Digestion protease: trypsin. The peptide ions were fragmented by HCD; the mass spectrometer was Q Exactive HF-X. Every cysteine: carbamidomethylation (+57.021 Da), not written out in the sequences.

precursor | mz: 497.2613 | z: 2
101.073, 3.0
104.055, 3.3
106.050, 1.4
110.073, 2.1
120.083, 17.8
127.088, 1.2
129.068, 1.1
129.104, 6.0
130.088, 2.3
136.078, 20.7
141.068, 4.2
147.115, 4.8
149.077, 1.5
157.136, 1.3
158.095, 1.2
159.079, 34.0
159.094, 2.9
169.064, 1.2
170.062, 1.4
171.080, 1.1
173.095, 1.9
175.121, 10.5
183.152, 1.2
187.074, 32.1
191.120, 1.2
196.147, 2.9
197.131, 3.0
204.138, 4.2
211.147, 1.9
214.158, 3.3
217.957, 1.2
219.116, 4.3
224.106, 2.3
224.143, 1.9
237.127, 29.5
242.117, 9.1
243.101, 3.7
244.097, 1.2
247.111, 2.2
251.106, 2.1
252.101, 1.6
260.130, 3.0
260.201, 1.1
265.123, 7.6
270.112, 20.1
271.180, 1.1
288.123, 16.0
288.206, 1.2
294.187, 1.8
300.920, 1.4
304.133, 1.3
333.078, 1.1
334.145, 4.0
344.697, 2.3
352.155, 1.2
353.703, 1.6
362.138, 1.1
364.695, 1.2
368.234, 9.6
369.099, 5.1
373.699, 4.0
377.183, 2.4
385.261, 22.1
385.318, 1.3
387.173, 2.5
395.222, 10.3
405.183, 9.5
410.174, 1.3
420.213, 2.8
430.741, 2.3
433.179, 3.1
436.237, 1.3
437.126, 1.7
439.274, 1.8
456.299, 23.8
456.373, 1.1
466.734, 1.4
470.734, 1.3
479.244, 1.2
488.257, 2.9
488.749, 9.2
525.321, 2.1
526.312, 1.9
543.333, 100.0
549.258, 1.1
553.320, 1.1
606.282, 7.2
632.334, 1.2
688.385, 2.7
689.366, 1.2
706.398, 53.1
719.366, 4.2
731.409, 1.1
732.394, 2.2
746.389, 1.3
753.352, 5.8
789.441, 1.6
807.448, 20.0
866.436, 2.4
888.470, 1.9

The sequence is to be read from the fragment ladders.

The neutral mass of the precursor (m/z 497.2613, 2+) is 992.508 Da.

Take water plus a proton (19.018) as the start and read the y series from the C-terminus:
y1 175.121: +156.103 = R
y2 288.206: +113.085 = L/I
y3 385.261: +97.055 = P
y4 456.299: +71.038 = A
y5 543.333: +87.034 = S
y6 706.398: +163.065 = Y
y7 807.448: +101.050 = T
Subtract the last y ion from the whole peptide (MH+): 186.07 = possibly W, or A + D, or E + G

From the N-terminus, the b series, with one proton (1.007) as its origin:
b 187.074: +186.067 = possibly W, or A + D, or E + G
b 288.123: +101.049 = T

These steps get as far as <gap 186.067>TYSAPLR, leaving the gaps open. I and L are not distinguished.

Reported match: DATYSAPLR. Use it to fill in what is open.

186.067 = DA (calculated 186.064)
Total: 992.493 Da calculated, 992.508 Da from the precursor.

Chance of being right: 0.99
Labelled peaks:
175.121  y1+
288.206  y2+
385.261  y3+
456.299  y4+
543.333  y5+
706.398  y6+
353.703  y6++
807.448  y7+
187.074  b2+
288.123  b3+
158.095  y1-NH3+
271.180  y2-NH3+
368.234  y3-NH3+
439.274  y4-NH3+
525.321  y5-H2O+
688.385  y6-H2O+
689.366  y6-NH3+
344.697  y6-H2O++
789.441  y7-H2O+
395.222  y7-H2O++
430.741  y8-H2O++
169.064  b2-H2O+
270.112  b3-H2O+
433.179  b4-H2O+
159.079  a2+
260.130  a3+
488.257  prec-H2O++
488.749  prec-NH3++
173.095  internal-AT
183.152  internal-PL-CO
211.147  internal-PL
237.127  internal-TY-CO
247.111  internal-TY-H2O
251.106  internal-YS
265.123  internal-TY
334.145  internal-TYS-H2O
352.155  internal-TYS
136.078  immonium Y
Likely interfering peptide: QLFGESEGK/2 at m/z 497.75, with y1+ 147.115, y2+ 204.138, y4+ 420.213, y5+ 549.258, y6+ 606.282, y7+ 753.352, y8+ 866.436